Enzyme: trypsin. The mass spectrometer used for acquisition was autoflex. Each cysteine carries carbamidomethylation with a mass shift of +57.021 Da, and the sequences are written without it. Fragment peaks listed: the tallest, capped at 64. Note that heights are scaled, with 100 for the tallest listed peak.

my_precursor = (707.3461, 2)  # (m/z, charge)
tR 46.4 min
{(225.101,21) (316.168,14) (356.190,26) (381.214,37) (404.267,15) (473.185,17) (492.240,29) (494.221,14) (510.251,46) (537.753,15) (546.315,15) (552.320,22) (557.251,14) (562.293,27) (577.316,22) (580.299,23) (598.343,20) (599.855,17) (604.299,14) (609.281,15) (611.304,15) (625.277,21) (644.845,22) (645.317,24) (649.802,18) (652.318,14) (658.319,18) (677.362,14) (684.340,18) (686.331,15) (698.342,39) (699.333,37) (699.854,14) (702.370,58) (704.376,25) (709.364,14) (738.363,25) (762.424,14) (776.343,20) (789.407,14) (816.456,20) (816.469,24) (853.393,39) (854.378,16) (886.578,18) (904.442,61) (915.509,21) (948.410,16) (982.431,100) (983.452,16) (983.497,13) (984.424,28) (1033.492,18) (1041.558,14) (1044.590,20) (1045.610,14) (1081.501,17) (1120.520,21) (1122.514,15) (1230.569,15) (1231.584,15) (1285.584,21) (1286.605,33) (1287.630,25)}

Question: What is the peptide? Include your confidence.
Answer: KGFVEDLDESFK
Assignment confidence: 99%
Could also be: none in contention

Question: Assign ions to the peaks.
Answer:
b3-NH3	316.168
y3	381.214
EDLD internal	473.185
y4-H2O	492.240
y4	510.251
y5	625.277
b6-H2O	658.319
precursor-H2O^2	698.342
y6	738.363
b7	789.407
y7	853.393
b8	904.442
y8	982.431
b9	1033.492
y9	1081.501
b10	1120.520
y11	1285.584

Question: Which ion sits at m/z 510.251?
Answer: m/z 510.251 corresponds to y4, i.e. the last 4 residues (ESFK), charge 1+.

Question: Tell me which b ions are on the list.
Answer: b7, b8, b9 and b10.

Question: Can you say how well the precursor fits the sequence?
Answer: The expected m/z is 707.3485, making the error -3.3 ppm.